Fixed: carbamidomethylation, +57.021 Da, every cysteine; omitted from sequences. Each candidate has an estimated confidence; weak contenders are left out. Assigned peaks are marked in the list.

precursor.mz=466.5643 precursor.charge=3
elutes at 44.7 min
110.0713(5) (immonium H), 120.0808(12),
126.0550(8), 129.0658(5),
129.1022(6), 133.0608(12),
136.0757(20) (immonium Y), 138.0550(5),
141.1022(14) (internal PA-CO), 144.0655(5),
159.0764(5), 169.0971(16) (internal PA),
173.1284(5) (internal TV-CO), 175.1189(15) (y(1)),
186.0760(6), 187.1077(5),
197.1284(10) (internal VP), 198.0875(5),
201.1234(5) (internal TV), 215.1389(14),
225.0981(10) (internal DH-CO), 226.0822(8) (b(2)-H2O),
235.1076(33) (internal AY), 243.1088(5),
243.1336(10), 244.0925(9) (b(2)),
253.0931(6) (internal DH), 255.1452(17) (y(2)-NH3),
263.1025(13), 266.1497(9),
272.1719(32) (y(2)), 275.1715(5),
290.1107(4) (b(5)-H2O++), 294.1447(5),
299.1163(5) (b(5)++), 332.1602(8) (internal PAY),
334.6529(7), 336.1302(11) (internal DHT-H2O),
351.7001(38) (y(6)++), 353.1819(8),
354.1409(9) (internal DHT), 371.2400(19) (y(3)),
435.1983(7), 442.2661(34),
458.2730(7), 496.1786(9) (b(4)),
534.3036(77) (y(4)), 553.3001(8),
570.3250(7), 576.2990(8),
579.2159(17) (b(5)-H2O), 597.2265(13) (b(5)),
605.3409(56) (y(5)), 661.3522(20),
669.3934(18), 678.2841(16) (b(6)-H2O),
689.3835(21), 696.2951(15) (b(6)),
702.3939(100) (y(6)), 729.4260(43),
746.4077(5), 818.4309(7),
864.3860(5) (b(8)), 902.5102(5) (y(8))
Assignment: DQDHTVPAYVPR - confident, 99%
Elemental formula: C61H92N18O20 | Precursor mass error: -1.8 ppm | Protein: Target of Nesh-SH3 (ABI3BP, Q7Z7G0) | Taxon: Homo sapiens | Specificity: one end was not made by the enzyme | Residues the ladder does not order: D1-Q2, D3-H4

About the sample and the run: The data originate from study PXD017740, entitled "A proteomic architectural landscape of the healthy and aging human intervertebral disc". Source organism: Homo sapiens. Experimental condition: material: intervertebral disc; extract: 4M guanidine hydrochloride extract, tryptic peptides; fraction: high pH reversed-phase fraction 2. Digestion of the proteins employed trypsin. Precursors were fragmented using HCD; instrument: Orbitrap Fusion Lumos.